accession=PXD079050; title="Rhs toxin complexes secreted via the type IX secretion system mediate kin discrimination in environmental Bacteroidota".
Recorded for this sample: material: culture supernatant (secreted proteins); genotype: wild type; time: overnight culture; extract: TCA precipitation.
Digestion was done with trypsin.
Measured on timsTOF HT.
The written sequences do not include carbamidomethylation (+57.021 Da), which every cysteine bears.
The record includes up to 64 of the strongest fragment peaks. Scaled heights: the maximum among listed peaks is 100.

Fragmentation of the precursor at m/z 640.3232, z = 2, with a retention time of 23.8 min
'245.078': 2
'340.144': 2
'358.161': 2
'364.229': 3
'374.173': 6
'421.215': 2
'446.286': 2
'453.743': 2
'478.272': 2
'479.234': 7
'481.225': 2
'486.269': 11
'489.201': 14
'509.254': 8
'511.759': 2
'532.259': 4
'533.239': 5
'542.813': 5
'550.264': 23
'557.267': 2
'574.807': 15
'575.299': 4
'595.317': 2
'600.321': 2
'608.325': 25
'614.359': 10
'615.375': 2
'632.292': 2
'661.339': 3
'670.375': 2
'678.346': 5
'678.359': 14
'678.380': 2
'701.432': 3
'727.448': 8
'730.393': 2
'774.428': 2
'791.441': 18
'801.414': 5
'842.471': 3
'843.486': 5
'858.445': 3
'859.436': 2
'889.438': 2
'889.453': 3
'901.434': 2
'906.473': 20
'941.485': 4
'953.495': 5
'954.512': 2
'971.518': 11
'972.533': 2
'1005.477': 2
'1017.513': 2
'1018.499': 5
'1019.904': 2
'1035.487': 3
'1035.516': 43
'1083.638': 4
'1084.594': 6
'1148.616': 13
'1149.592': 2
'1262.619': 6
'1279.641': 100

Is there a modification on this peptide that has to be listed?
Yes, record oxidation on M9.

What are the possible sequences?
MLEDLKAGM(ox)QK
Est. probability: 99%

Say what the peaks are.
479.234 → y4
550.264 → y5
678.359 → y6
791.441 → y7
906.473 → y8
453.743 → y8^2
1035.516 → y9
1148.616 → y10
574.807 → y10^2
374.173 → b3
489.201 → b4
730.393 → b6
801.414 → b7
858.445 → b8
1005.477 → b9
486.269 → y5-CH4SO
533.239 → y5-NH3
661.339 → y6-NH3
727.448 → y7-CH4SO
774.428 → y7-NH3
842.471 → y8-CH4SO
889.438 → y8-NH3
971.518 → y9-CH4SO
1017.513 → y9-H2O
1018.499 → y9-NH3
509.254 → y9-H2O^2
421.215 → b8-NH3^2
941.485 → b9-CH4SO
608.325 → prec-CH4SO^2
1279.641 → prec
245.078 → int ED
358.161 → int LED

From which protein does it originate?
peptidylprolyl isomerase (D1631_10020, A0A3M7TKY7), residues 224 to 234 (other genes whose proteins hold it: 1).

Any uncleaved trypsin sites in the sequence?
Yes; the enzyme missed 1, after K6.

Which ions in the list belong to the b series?
b3, b4, b6, b7, b8 and b9.

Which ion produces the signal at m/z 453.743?
m/z 453.743 = y8^2; the last 8 residues (DLKAGMQK), charge 2+.